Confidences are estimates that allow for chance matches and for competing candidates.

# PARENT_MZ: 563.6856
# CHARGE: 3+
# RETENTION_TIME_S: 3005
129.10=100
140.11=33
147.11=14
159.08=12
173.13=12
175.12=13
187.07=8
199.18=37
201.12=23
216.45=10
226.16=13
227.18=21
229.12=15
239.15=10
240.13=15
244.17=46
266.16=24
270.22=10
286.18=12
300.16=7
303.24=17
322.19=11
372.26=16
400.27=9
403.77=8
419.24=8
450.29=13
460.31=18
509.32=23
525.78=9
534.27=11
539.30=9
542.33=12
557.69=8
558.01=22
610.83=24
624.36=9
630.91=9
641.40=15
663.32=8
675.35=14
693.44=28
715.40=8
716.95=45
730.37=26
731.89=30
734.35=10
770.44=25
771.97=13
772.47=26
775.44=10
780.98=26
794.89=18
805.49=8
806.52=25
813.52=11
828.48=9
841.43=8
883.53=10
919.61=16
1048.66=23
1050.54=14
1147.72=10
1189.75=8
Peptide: KQTALVELLK[Propionyl]HKPK
ID confidence: probable, 90%
Mods: propionylation on K10; Calculated mass: 1688.0349 Da; Mass error: +0.1 ppm; Bond coverage: 12 of 13; Protein match: Albumin (ALB, P02769); Protein's organism: Bos taurus; Precursor neutral mass: 1688.035 Da
Peaks accounted for: 147.11 [y1] | 244.17 [y2] | 372.26 [y3] | 509.32 [y4] | 693.44 [y5] | 806.52 [y6] | 403.77 [y6^2] | 919.61 [y7] | 460.31 [y7^2] | 1048.66 [y8] | 1147.72 [y9] | 630.91 [y10^2] | 716.95 [y12^2] | 780.98 [y13^2] | 542.33 [b5] | 641.40 [b6] | 770.44 [b7] | 883.53 [b8] | 771.97 [b13^2] | 129.10 [y1-H2O] | 226.16 [y2-H2O] | 772.47 [y13-NH3^2] | 239.15 [b2-H2O] | 240.13 [b2-NH3] | 557.69 [precursor-H2O^3] | 558.01 [precursor-NH3^3] | 199.18 [int. LL-CO] | 201.12 [int. VE-CO] | 227.18 [int. LL] | 229.12 [int. VE] | 266.16 [int. HK] | 286.18 [int. TAL] | 322.19 [int. K[Propionyl]H] | 450.29 [int. K[Propionyl]HK]

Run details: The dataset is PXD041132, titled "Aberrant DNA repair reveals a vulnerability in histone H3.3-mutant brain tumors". The sample originates from Homo sapiens. The sample: strain: U2OS; material: cells (histone gel bands from total extract). Peptides were produced with trypsin as the protease. Instrument: Q Exactive HF; fragmentation: HCD.